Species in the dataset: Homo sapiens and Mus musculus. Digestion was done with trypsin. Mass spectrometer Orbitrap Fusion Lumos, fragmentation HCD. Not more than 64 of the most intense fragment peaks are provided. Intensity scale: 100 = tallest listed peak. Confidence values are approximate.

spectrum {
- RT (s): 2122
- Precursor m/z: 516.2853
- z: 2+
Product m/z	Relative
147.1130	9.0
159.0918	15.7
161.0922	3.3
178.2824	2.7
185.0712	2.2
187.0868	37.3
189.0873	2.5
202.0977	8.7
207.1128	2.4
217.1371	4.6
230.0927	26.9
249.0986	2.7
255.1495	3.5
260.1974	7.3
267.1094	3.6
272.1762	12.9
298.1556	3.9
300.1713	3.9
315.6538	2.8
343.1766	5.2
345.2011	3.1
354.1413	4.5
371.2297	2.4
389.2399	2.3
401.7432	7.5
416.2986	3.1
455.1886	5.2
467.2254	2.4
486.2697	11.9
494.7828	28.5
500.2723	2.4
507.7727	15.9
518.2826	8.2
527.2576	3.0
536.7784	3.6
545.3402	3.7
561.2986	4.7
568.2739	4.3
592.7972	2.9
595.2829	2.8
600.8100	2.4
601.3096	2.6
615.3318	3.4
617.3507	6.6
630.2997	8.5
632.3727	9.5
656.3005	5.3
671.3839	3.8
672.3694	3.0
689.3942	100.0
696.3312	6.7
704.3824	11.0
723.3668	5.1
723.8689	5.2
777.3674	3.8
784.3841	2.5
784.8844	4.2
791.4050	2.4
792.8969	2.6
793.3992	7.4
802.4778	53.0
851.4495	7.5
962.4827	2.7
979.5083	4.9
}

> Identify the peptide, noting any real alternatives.
(+43.01)-WLGSERIK [fairly high, 85%]

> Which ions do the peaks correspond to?
147.1130,y1
260.1974,y2
416.2986,y3
545.3402,y4
632.3727,y5
689.3942,y6
345.2011,y6++
802.4778,y7
401.7432,y7++
230.0927,b1
343.1766,b2
671.3839,y6-H2O
672.3694,y6-NH3
202.0977,a1
507.7727,p-NH3++
486.2697,int(SERI)
159.0918,W immonium

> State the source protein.
DNA repair and recombination protein RAD54B (RAD54B, Q9Y620, Homo sapiens), residues 377 to 384 (other genes whose proteins hold it: 1).

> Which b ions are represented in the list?
b1 and b2.

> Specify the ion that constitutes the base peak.
Ion y6 is the peak at m/z 689.3942: the last 6 residues (GSERIK), charge 1+.

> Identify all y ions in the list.
y1, y2, y3, y4, y5, y6 and y7.